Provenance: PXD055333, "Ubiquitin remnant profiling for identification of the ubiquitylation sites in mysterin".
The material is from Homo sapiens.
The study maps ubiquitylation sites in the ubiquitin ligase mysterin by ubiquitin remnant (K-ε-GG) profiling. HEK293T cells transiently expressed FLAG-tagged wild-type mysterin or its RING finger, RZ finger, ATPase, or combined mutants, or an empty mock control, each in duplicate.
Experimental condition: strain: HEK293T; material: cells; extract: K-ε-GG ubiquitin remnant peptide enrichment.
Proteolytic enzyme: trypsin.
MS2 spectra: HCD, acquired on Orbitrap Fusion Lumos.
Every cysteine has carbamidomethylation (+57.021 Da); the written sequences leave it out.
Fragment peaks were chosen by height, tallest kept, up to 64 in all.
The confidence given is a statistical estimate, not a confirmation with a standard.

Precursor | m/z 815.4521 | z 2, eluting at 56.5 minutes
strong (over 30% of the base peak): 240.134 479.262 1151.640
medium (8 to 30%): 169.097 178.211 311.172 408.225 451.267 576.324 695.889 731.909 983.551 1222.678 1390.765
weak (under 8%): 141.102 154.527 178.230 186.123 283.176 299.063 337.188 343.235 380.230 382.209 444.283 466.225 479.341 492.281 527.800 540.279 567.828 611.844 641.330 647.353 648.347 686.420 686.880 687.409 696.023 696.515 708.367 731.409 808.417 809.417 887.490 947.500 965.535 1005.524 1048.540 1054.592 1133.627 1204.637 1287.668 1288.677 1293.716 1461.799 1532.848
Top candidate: PAAPAAPAPAEK[GG]TPVK (prob. 99%)
PTMs: a diglycine remnant of ubiquitin on K12 | Calculated monoisotopic mass: 1628.8886 Da | Precursor error: +0.6 ppm | From protein: Histone H1.4 (H1-4, P10412) | Protein positions: 6-21 | Species: Homo sapiens | Cleavage: one end was not made by the enzyme | Residues the ladder does not order: P9-E11, P14-K16
Peaks accounted for:
343.235,y3
444.283,y4
686.420,y5
983.551,y8
492.281,y8(2+)
1054.592,y9
527.800,y9(2+)
1151.640,y10
1222.678,y11
611.844,y11(2+)
1293.716,y12
1390.765,y13
695.889,y13(2+)
1461.799,y14
731.409,y14(2+)
1532.848,y15
169.097,b2
240.134,b3
337.188,b4
408.225,b5
479.262,b6
647.353,b8
1287.668,b13
965.535,y8-18
1133.627,y10-18
686.880,y13-18(2+)
141.102,a2
380.230,a5
451.267,a6
311.172,internal AAPA
540.279,internal PAEK[GG]
641.330,internal PAEK[GG]T
708.367,internal PAPAEK[GG]
731.909,y14(2+) M+1
1288.677,b13 M+1